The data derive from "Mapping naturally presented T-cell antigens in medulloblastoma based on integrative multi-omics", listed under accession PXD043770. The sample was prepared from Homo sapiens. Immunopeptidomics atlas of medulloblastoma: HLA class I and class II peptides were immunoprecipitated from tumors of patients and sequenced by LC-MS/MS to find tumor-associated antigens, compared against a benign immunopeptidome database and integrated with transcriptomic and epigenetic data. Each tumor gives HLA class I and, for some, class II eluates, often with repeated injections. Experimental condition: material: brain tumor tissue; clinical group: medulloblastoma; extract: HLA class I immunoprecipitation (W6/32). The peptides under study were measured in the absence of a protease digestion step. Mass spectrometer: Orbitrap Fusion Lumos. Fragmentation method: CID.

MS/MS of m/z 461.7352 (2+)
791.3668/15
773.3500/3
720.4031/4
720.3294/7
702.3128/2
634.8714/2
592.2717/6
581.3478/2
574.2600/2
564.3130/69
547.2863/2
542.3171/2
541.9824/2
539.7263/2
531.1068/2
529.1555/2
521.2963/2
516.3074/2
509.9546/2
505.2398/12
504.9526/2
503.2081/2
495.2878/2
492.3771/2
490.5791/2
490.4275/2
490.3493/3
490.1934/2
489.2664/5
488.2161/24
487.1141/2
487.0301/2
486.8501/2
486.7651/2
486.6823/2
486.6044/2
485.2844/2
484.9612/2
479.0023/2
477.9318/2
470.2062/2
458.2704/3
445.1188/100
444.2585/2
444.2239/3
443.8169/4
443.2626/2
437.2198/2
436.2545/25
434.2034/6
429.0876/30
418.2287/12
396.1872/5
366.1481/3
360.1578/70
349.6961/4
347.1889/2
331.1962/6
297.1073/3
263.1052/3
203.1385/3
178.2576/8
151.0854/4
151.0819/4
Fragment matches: y2 +AL 203.14, y3 +Q 331.20, y4 +S 418.23, y5 +A 489.27, b4 434.20, b5 +A 505.24, b6 +S 592.27, b7 +Q 720.33, b8 +A 791.37, b5-17 488.22, b6-18 574.26, b7-18 702.31, b8-18 773.35
Peptide: YAAQASQAL (confidence 0.99)
Modified residues: none | Calculated mass: 921.4556 Da | Matched intensity: 20% | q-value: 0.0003 | Protein: Dolichyl-diphosphooligosaccharide--protein glycosyltransferase subunit 2 (RPN2, P04844) | Protein positions: 89-97 | Protein's organism: Homo sapiens | Residues whose order the peaks leave open: Y1-Q4